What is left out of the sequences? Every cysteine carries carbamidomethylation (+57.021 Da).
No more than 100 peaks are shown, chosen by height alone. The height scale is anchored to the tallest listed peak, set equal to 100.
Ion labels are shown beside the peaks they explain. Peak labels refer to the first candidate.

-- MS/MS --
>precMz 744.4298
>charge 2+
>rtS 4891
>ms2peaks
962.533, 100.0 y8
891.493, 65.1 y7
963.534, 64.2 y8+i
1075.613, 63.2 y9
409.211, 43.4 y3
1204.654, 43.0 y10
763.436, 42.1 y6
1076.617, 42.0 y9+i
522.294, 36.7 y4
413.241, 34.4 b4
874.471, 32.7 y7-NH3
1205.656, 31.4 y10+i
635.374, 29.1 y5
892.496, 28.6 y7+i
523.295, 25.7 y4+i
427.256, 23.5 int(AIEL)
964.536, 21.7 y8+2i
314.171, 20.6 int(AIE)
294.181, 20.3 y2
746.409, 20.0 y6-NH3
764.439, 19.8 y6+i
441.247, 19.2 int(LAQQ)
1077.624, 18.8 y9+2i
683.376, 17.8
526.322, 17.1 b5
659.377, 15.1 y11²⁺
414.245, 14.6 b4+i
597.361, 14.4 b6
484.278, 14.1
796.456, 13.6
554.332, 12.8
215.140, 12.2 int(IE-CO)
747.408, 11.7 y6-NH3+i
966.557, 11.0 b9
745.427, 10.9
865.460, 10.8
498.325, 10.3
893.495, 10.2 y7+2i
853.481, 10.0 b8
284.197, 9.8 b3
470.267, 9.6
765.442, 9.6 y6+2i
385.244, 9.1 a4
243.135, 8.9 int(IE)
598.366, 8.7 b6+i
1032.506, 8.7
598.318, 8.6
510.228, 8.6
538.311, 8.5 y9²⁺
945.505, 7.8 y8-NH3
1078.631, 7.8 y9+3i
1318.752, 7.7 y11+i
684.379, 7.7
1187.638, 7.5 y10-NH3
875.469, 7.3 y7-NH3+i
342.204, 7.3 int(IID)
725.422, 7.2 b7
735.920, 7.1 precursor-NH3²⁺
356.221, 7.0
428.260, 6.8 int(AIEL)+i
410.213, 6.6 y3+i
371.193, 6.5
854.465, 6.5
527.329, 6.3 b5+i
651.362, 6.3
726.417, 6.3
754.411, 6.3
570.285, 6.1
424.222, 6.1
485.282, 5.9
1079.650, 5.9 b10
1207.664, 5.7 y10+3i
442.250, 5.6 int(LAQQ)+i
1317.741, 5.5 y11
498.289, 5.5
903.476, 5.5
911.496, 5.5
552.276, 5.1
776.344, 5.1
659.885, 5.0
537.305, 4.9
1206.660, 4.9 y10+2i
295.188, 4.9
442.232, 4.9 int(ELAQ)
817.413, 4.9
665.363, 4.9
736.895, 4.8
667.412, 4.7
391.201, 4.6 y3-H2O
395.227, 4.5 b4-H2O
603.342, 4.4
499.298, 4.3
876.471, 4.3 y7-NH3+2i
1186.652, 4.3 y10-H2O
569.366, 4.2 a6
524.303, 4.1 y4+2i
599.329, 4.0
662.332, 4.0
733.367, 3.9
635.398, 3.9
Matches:
1. VAIELAQQIIDFK	0.99
Precursor error: +3.7 ppm | Explained intensity: 81% | Bond coverage: 10 of 12 | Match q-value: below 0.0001 | Neutral mass: 1486.845 Da | Residues whose order the peaks leave open: V1-A2, F12-K13

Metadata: Taxon: Adineta vaga. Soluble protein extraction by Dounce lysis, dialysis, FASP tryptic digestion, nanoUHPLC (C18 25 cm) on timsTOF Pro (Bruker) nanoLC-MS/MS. enzyme=trypsin. Recorded on timsTOF Pro.